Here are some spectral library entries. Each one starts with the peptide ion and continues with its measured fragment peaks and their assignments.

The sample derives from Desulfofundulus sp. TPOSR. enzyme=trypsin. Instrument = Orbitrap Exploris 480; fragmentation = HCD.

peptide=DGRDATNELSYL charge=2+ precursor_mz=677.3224
(101.072 5),
(102.055 11) [Imm-E],
(110.072 8),
(112.377 4),
(115.830 4),
(120.081 25),
(127.088 6),
(129.103 43),
(132.103 7) [y1],
(136.076 100) [Imm-Y],
(143.119 6),
(155.083 5),
(169.135 7),
(171.114 6),
(175.121 7),
(185.168 5),
(197.166 6),
(199.109 6),
(203.105 12),
(215.140 8),
(217.141 6),
(221.130 8),
(223.110 20) [internal SY-28],
(251.105 17) [internal SY],
(295.167 31) [y2],
(322.011 5),
(322.266 4),
(421.672 6) [b8-17^2],
(430.185 18) [b8^2],
(444.107 6),
(451.159 5),
(501.560 5),
(530.246 10) [b10^2],
(554.920 5),
(616.265 10) [b6],
(639.328 5),
(649.378 6),
(730.322 18) [b7],
(751.894 6),
(767.452 8),
(831.356 6),
(839.444 6),
(859.358 54) [b8],
(944.464 12),
(972.449 24) [b9],
(1031.474 9),
(1032.497 6),
(1041.465 53) [b10-18],
(1059.478 46) [b10],
(1222.535 8) [b11]
Probability correct: 99%

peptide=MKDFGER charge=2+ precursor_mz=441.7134
(101.071 2),
(102.056 3) [Imm-E],
(104.053 23) [Imm-M],
(104.062 2),
(110.072 4),
(112.088 3) [Imm-R-17],
(115.087 2),
(116.072 1),
(120.082 2) [Imm-F],
(129.103 96),
(130.087 3),
(133.062 2),
(136.077 3),
(147.114 4),
(158.093 3) [y1-17],
(169.134 2),
(175.120 16) [y1],
(211.120 18),
(214.128 1),
(215.119 1),
(215.142 13),
(226.120 2),
(228.147 21),
(232.143 2),
(237.125 3),
(243.119 3) [b2-17],
(244.133 2),
(252.108 2),
(260.145 3) [b2],
(272.127 2),
(312.181 4),
(340.151 2),
(343.211 7),
(344.158 3) [y3-17],
(354.213 4),
(358.208 2),
(361.187 6) [y3],
(363.209 3),
(363.544 5),
(367.679 7) [y6-17^2],
(369.224 2),
(375.171 3) [b3],
(376.193 19) [y6^2],
(425.257 3),
(428.263 8),
(429.272 3),
(432.228 2),
(434.210 3),
(458.297 2),
(485.286 5),
(504.801 4),
(508.254 40) [y4],
(542.309 4),
(601.273 2),
(602.858 2),
(606.257 3) [y5-17],
(623.282 100) [y5],
(623.470 2),
(638.404 2),
(675.380 2),
(750.352 4),
(751.376 27) [y6],
(768.368 5),
(769.362 2)
Probability correct: 98%

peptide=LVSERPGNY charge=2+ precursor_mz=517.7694
(110.072 2),
(112.088 1) [Imm-R-17],
(120.082 2),
(129.103 9),
(130.051 2),
(130.087 1),
(136.076 6) [Imm-Y],
(147.077 6),
(147.114 3),
(155.082 1) [internal PG],
(175.120 8),
(182.082 1) [y1],
(185.166 49) [a2],
(185.187 1),
(187.110 1) [internal VS],
(213.161 11) [b2],
(215.141 1),
(231.099 2),
(240.136 1),
(243.136 2),
(258.112 1),
(258.147 2),
(259.094 1),
(260.164 1),
(260.199 2),
(269.125 1) [internal PGN],
(276.158 5),
(288.207 1),
(373.185 5) [internal SER],
(402.286 8),
(405.197 1),
(450.200 5) [y4],
(499.306 1),
(500.289 5),
(501.218 2),
(508.770 2),
(509.254 1) [precursor-17^2],
(585.339 2) [b5],
(589.279 1) [y5-17],
(606.307 3) [y5],
(641.306 3),
(642.290 3),
(658.297 1),
(659.319 5),
(664.342 3),
(676.317 1),
(735.349 4) [y6],
(747.384 2),
(775.375 5),
(796.471 1),
(804.386 2),
(805.358 2) [y7-17],
(822.378 100) [y7],
(832.364 1),
(853.456 2) [b8],
(854.444 2),
(860.469 2),
(888.465 2),
(903.438 2) [y8-18],
(921.446 13) [y8]
Probability correct: 99%